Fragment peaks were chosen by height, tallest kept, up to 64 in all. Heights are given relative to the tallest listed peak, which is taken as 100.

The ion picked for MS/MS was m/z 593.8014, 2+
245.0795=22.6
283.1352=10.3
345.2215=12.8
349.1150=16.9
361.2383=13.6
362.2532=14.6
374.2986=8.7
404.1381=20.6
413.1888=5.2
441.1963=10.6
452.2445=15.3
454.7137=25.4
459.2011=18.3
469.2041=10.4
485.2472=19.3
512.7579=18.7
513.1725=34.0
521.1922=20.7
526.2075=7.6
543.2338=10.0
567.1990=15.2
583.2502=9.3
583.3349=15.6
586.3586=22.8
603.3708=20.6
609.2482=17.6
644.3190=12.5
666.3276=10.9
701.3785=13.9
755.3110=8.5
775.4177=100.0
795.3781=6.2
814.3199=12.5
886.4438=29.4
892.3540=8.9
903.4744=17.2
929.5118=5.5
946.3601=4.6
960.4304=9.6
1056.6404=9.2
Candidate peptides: {"[-17.0265]-QATQGDELTIK": "confident, 99%"}
Molecular formula: C50H83N13O20
Theoretical neutral mass: 1185.5877 Da
Mass error: +0.4 ppm
Bonds covered: 5 of 10
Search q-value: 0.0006
Protein: Coenzyme A biosynthesis bifunctional protein CoaBC (coaBC, P0ABQ0)
Location: 293-303
Organism: Escherichia coli
Ions assigned: {"361.2383": "y3", "603.3708": "y5", "775.4177": "y7", "903.4744": "y8", "452.2445": "y8++", "469.2041": "b5", "701.3785": "y6-NH3", "886.4438": "y8-NH3", "567.1990": "b6-NH3"}

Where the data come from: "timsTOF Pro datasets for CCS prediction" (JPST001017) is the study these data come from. The sample analysed here came from Escherichia coli. Sample details: run type: fraction series; extract: tryptic digest, SCX StageTip fractionation; fraction: SCX fraction 1. The protease used was trypsin. Mass spectrometer used: timsTOF Pro.